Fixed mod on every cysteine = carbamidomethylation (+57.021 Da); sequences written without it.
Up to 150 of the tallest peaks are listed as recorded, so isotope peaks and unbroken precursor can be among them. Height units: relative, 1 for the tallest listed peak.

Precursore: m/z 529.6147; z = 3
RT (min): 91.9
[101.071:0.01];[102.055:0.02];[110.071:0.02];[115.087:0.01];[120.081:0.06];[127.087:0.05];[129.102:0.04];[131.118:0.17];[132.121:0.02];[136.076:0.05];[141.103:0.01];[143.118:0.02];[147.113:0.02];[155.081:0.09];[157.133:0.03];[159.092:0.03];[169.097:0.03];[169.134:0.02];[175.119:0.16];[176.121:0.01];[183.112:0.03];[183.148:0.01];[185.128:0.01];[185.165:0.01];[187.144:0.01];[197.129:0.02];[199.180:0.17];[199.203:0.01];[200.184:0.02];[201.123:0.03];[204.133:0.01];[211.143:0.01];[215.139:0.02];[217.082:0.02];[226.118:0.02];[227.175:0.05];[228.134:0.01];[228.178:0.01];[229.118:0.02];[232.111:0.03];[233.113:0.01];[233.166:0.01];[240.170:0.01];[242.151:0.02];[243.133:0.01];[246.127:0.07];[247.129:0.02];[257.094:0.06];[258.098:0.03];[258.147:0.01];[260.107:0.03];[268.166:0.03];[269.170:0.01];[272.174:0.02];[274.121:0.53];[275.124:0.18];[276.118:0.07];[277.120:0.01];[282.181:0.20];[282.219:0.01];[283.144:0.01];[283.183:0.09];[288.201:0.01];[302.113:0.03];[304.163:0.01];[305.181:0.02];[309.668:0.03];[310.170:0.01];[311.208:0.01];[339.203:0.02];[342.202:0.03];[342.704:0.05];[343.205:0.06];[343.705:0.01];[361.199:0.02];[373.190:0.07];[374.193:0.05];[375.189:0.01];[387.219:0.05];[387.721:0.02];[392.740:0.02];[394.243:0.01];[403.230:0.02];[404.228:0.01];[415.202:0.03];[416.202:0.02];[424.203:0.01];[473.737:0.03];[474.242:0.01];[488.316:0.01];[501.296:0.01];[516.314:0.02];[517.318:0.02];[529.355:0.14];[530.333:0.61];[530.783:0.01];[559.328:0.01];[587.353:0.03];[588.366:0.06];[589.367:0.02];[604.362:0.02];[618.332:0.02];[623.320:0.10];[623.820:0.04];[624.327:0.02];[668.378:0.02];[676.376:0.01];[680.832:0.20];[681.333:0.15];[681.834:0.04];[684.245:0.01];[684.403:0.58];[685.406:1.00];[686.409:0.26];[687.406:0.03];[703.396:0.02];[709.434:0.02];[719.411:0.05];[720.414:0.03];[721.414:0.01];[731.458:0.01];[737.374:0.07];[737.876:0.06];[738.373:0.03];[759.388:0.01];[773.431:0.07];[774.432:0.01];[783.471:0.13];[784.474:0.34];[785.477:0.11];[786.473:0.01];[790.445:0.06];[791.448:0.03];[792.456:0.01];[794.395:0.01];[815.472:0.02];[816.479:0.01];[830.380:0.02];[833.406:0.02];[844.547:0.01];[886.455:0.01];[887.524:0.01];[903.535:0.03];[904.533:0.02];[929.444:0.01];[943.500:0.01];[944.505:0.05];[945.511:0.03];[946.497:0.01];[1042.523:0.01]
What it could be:
1. ILDWLVNDTRGER	firm, 99%
PTMs: none | Formula: C69H111N21O22 | Precursor mass error: +0.6 ppm | Order taken from the database: W4-L5, N7-D8, T9-G11
Explained peaks: 175.119 -> y1, 304.163 -> y2, 618.332 -> y5, 309.668 -> y5 2+, 424.203 -> y7 2+, 473.737 -> y8 2+, 623.320 -> y10 2+, 680.832 -> y11 2+, 737.374 -> y12 2+, 227.175 -> b2, 342.202 -> b3, 830.380 -> y7-NH3, 415.202 -> y7-H2O 2+, 929.444 -> y8-NH3, 1042.523 -> y9-NH3, 199.180 -> a2, 102.055 -> imm E, 159.092 -> imm W, 176.121 -> y1 isotope, 200.184 -> a2 isotope, 228.178 -> b2 isotope, 310.170 -> y5 2+ isotope, 474.242 -> y8 2+ isotope, 623.820 -> y10 2+ isotope, 624.327 -> y10 2+ 2nd isotope, 681.333 -> y11 2+ isotope, 681.834 -> y11 2+ 2nd isotope, 737.876 -> y12 2+ isotope, 738.373 -> y12 2+ 2nd isotope
Probable co-eluting peptide: LCVPAILDR (2+, m/z 528.80): 274.121 -> b2, 373.190 -> b3, 403.230 -> y3, 516.314 -> y4, 587.353 -> y5, 684.403 -> y6, 783.471 -> y7, 943.500 -> y8

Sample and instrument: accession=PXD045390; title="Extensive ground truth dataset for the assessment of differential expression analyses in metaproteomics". The digesting enzyme was trypsin. Instrument: Orbitrap Exploris 480; fragmentation: HCD.